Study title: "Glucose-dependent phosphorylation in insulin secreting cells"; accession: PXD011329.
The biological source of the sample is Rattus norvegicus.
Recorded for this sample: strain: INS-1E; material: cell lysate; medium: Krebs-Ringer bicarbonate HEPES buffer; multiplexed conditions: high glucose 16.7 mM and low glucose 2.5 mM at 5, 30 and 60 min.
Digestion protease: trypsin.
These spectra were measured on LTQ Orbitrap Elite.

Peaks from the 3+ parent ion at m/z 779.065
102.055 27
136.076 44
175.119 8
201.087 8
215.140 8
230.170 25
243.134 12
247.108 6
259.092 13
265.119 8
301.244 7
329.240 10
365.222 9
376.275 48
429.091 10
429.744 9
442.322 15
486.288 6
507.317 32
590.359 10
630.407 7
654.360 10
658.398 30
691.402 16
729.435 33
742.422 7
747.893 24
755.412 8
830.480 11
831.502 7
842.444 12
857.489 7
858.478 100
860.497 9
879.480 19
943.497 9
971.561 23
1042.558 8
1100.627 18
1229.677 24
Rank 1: (+229.16)-VISEAELEEYTSTM(+15.99)MK(+229.16)
Est. probability: 0.98
Alternative assignments: none
Elemental formula: C95[13C]8H169N19[15N]2O35S2 | Calculated monoisotopic mass: 2334.1740 Da | Intensity explained: 73% | Backbone bonds with an ion: 9 of 15 | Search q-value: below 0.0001 | Protein: Secretagogin (Scgn, F1LN07) | Residues: 144-159 | Species: Rattus norvegicus
Assignments: y1 +K(+229.16) = 376.275, y2 +M = 507.317, y3 +M(+15.99) = 654.360, b1 +(+229.16)-V = 329.240, b2 +I = 442.322, b4 +SE = 658.398, b5 +A = 729.435, b6 +E = 858.478, b7 +L = 971.561, y4-CH4SO = 691.402, y6-CH4SO = 879.480, a1 = 301.244, a4 = 630.407, a6 = 830.480, internal-EA = 201.087, internal-EL-CO = 215.140, internal-EL = 243.134, internal-YT-H2O = 247.108, internal-EE = 259.092, internal-YT = 265.119, imm. E = 102.055, imm. Y = 136.076, whole tag = 230.170